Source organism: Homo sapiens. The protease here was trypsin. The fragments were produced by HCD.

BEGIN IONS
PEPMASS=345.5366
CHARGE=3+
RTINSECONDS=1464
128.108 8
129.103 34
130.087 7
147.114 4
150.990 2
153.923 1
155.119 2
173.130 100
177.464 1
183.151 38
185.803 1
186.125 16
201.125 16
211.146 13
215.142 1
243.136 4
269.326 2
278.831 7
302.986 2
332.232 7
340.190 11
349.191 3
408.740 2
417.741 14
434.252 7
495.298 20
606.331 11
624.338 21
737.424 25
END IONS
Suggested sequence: TVPLEYGKK
Certainty: confident, 99%
Other contenders: none in contention
Protein match: Protein ABHD12B (ABHD12B, Q7Z5M8)
Measured neutral mass: 1033.588 Da
Peak assignments: 173.130 = a2, 183.151 = internal PL-CO, 129.103 = y1-H2O, 737.424 = y6, 624.338 = y5, 495.298 = y4, 186.125 = internal GK, 201.125 = b2, 417.741 = y7^2, 211.146 = internal PL, 340.190 = internal PLE, 606.331 = y5-H2O, 130.087 = y1-NH3, 332.232 = y3, 278.831 = y7^3, 243.136 = internal LE, 147.114 = y1, 349.191 = internal YGK, 408.740 = y7-H2O^2, 215.142 = internal LE-CO